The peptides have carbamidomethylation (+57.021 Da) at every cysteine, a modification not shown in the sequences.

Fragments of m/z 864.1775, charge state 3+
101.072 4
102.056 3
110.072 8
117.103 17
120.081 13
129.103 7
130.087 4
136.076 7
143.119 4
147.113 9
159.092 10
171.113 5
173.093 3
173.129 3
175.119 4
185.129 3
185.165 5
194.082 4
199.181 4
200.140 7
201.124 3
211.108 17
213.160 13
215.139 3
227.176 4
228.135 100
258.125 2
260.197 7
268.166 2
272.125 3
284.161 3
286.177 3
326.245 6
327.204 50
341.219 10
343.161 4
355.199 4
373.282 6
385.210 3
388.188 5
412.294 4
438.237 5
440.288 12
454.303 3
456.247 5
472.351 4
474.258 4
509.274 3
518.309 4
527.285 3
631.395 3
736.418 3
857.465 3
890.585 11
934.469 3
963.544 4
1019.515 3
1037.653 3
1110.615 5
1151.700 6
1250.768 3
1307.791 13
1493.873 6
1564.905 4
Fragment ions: 147.113 is y1 +K, 260.197 is y2 +I, 373.282 is y3 +I, 472.351 is y4 +V, 890.585 is y8, 1037.653 is y9 +F, 1151.700 is y10 +N, 1250.768 is y11 +V, 1307.791 is y12 +G, 1493.873 is y13 +W, 1564.905 is y14 +A, 228.135 is b2 +VQ, 327.204 is b3 +V, 440.288 is b4 +L, 129.103 is y1-18, 130.087 is y1-17, 211.108 is b2-17, 200.140 is a2, 412.294 is a4, 173.093 is int(AT), 185.129 is int(IA), 185.165 is int(VL-28), 199.181 is int(LI-28), 213.160 is int(VL), 215.139 is int(TL), 227.176 is int(LI), 258.125 is int(AW), 268.166 is int(IAT-18), 286.177 is int(IAT), 326.245 is int(VLI), 341.219 is int(QVL), 454.303 is int(QVLI), 518.309 is int(PAHLV), 631.395 is int(PAHLVI), 101.072 is imm Q, 110.072 is imm H, 120.081 is imm F, 159.092 is imm W
Best candidate: VQVLIATSTLAWGVNFPAHLVIIK
Conf.: 99%
Modified residues: none; Formula: C124H200N30O30; Calculated mass: 2589.5047 Da; Backbone bonds with an ion: 14 of 23; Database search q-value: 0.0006; Source protein: Activating signal cointegrator 1 complex subunit 3 (ASCC3, Q8N3C0); Position in protein: 1640-1663; Protein's organism: Homo sapiens; Precursor neutral mass: 2589.511 Da

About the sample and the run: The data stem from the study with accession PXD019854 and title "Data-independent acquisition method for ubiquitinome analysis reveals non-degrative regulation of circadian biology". Species: Homo sapiens. Lysis in SDC buffer, reduction/alkylation, trypsin/LysC digestion; basic reversed-phase fractionation into 96 fractions concatenated into pools; K-ε-GG antibody diGly enrichment; nanoLC (50 cm C18) on Q Exactive HF-X, DDA Top12 HCD for library. The sample: strain: U2OS; material: cells; treatment: MG132 (proteasome inhibitor); dose: 10 µM; time: 4 h; medium: DMEM with 10% fetal bovine serum; extract: diGly (K-ε-GG) antibody enrichment; fraction: pool P1. The proteins had been digested by trypsin. The fragmentation method was HCD.